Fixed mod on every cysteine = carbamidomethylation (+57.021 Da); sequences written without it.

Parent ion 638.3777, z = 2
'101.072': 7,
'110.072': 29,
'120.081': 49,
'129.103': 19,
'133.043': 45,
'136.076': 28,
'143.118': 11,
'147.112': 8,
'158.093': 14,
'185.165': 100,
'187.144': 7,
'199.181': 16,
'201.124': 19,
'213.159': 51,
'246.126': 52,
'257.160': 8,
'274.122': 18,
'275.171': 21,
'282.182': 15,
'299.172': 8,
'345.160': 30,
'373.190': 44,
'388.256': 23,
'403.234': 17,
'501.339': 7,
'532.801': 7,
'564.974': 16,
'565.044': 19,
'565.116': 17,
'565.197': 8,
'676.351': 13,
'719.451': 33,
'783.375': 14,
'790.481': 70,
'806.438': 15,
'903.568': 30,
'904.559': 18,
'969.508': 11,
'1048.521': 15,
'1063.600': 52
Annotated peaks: 147.112 (y1); 275.171 (y2); 388.256 (y3); 501.339 (y4); 719.451 (y6); 790.481 (y7); 903.568 (y8); 1063.600 (y9); 213.159 (b2); 373.190 (b3); 129.103 (y1-H2O); 257.160 (y2-H2O); 185.165 (a2); 246.126 (int CL-CO); 274.122 (int CL); 345.160 (int CLA); 403.234 (int LAAF); 101.072 (imm. Q); 120.081 (imm. F); 133.043 (imm. C(cam))
Interpretation: LVCLAAFILQK
How sure: firm, 99%
Mods: only the fixed ones; Chemical formula: C60H102N14O14S; Error: -1.0 ppm; Intensity explained: 69%; Protein: ATP-dependent DNA helicase DDX31 (DDX31, Q9H8H2); Species: Homo sapiens; Measured neutral mass: 1274.741 Da; Stretches of unproven order: L1-V2, A6-F7

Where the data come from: Source species: Homo sapiens. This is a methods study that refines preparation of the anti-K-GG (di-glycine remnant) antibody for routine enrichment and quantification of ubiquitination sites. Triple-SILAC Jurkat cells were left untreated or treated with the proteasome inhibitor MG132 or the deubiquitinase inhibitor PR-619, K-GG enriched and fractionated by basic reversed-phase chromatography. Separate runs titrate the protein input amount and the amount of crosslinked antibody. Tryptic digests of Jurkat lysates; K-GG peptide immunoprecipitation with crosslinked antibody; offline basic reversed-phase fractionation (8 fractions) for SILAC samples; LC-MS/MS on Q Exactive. Sample details: strain: Jurkat; extract: K-GG peptide immunoprecipitation; method: SILAC triple labelling (light/medium/heavy), basic reversed-phase fractionation; fraction: basic reversed-phase fraction 8. Peptides were produced with trypsin as the protease. The experiment used HCD for fragmentation.